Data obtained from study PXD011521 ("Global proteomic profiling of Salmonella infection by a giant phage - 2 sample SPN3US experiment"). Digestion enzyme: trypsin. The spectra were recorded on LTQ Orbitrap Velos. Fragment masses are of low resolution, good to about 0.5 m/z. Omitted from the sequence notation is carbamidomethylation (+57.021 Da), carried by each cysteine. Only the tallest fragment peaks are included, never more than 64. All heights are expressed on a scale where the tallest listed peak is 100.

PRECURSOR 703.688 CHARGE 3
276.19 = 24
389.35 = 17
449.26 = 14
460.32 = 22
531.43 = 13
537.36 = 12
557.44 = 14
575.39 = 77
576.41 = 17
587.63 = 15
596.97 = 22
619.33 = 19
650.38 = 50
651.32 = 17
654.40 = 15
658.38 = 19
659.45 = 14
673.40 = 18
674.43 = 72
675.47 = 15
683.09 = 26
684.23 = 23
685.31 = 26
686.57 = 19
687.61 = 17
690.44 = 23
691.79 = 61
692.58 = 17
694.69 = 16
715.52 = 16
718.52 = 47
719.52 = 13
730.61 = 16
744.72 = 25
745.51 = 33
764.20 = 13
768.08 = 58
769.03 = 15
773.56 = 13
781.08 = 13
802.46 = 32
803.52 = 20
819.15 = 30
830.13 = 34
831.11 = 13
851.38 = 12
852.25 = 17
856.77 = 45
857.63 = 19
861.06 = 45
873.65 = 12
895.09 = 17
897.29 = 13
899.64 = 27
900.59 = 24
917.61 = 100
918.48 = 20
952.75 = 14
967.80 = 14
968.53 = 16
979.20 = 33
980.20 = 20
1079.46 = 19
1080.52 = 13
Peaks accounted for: 276.19 y2; 389.35 y3; 460.32 y4; 575.39 y5; 674.43 y6; 745.51 y7; 802.46 y8; 673.40 y13^2+; 730.61 y14^2+; 537.36 b4; 650.38 b5; 596.97 b10^2+; 654.40 b11^2+; 683.09 b12^2+; 718.52 b13^2+; 768.08 b14^2+; 531.43 b9-H2O^2+; 917.61 b17^2+ or y9; 576.41 y5 M+1; 651.32 b5 M+1; 675.47 y6 M+1; 803.52 y8 M+1
Peptide: FNQFINDSLLDGAVDALTR (prob. 0.99)
Modified residues: none | Calculated mass: 2108.0538 Da | Share of listed intensity explained: 46% | Cleavages seen: 11 of 18 | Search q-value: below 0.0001